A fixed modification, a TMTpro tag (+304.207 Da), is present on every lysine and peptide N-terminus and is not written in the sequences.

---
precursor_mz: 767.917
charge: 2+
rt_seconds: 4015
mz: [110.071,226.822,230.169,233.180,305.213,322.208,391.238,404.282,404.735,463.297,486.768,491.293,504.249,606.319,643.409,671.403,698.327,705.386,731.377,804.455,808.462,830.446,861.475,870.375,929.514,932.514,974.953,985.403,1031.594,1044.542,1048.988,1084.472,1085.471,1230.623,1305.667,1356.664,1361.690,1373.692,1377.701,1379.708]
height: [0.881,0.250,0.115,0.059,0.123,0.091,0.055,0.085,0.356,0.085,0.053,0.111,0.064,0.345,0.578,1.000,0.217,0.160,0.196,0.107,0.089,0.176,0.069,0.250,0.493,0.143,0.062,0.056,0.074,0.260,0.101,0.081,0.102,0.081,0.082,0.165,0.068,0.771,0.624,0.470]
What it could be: {"WDVVGAVGNTGR": 0.99}
Modifications: only the fixed ones; Theoretical neutral mass: 1533.8224 Da; Cleavages seen: 7 of 11; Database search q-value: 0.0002; From protein: Cell wall-binding protein associated metalloendopeptidase (Bd0398, Q6MQR2); Stretches of unproven order: G8-R12
Peak assignments: y5 at 504.249, y8 at 731.377, y9 at 830.446, y10 at 929.514, y11 at 1044.542, b1 at 491.293, b2 at 606.319, b3 at 705.386, b4 at 804.455, b5 at 861.475, b6 at 932.514, a1 at 463.297, tag ion at 305.213

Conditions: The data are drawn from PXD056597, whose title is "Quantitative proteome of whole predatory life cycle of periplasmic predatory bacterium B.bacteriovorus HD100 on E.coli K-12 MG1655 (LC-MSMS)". The origin of the sample is Bdellovibrio bacteriovorus HD100. Sample conditions: strain: HD100 and K-12 MG1655; material: cell pellet; genotype: wild type; medium: Ca/HEPES buffer. Protein digestion was performed with trypsin. Analysis was carried out on Orbitrap Fusion Lumos.